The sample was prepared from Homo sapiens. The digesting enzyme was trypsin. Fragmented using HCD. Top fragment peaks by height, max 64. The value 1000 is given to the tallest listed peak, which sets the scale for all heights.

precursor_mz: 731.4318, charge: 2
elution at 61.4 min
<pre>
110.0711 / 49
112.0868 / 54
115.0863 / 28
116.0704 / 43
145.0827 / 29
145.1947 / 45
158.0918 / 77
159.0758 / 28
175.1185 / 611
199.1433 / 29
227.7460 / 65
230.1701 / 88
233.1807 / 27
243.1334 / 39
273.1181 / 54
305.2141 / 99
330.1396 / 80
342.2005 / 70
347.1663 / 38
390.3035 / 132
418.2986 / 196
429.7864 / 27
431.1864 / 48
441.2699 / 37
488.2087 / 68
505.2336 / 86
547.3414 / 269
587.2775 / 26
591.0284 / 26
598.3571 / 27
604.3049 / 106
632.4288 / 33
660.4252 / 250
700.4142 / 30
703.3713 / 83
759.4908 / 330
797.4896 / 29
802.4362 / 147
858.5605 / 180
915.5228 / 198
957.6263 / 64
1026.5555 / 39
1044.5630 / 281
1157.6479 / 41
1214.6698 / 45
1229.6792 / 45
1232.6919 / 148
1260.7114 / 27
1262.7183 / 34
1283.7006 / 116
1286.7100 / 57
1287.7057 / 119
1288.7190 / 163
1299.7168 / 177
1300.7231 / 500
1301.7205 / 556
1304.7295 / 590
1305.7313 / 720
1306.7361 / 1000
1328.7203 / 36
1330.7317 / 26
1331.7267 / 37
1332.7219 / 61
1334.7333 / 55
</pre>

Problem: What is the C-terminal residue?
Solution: The residue is arginine (R).

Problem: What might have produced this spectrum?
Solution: [TMTpro]-IEIVVVGTGDR [confident, 99%]

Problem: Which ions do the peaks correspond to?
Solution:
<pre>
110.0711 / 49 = ?
112.0868 / 54 = R-NH3 immonium
115.0863 / 28 = ?
116.0704 / 43 = ?
145.0827 / 29 = ?
145.1947 / 45 = ?
158.0918 / 77 = y1-NH3
159.0758 / 28 = ?
175.1185 / 611 = y1
199.1433 / 29 = ?
227.7460 / 65 = ?
230.1701 / 88 = ?
233.1807 / 27 = ?
243.1334 / 39 = ?
273.1181 / 54 = y2-NH3
305.2141 / 99 = whole tag
330.1396 / 80 = y3-NH3
342.2005 / 70 = int EIV
347.1663 / 38 = y3
390.3035 / 132 = a1
418.2986 / 196 = b1
429.7864 / 27 = ?
431.1864 / 48 = y4-NH3
441.2699 / 37 = int EIVV
488.2087 / 68 = y5-NH3
505.2336 / 86 = y5
547.3414 / 269 = b2
587.2775 / 26 = y6-NH3
591.0284 / 26 = ?
598.3571 / 27 = ?
604.3049 / 106 = y6
632.4288 / 33 = a3
660.4252 / 250 = b3
700.4142 / 30 = ?
703.3713 / 83 = y7
759.4908 / 330 = b4
797.4896 / 29 = ?
802.4362 / 147 = y8
858.5605 / 180 = b5
915.5228 / 198 = y9
957.6263 / 64 = b6
1026.5555 / 39 = y10-H2O
1044.5630 / 281 = y10
1157.6479 / 41 = ?
1214.6698 / 45 = ?
1229.6792 / 45 = ?
1232.6919 / 148 = ?
1260.7114 / 27 = ?
1262.7183 / 34 = ?
1283.7006 / 116 = ?
1286.7100 / 57 = ?
1287.7057 / 119 = ?
1288.7190 / 163 = ?
1299.7168 / 177 = ?
1300.7231 / 500 = ?
1301.7205 / 556 = ?
1304.7295 / 590 = ?
1305.7313 / 720 = ?
1306.7361 / 1000 = ?
1328.7203 / 36 = ?
1330.7317 / 26 = ?
1331.7267 / 37 = ?
1332.7219 / 61 = ?
1334.7333 / 55 = ?
</pre>

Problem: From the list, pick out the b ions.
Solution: b1, b2, b3, b4, b5 and b6.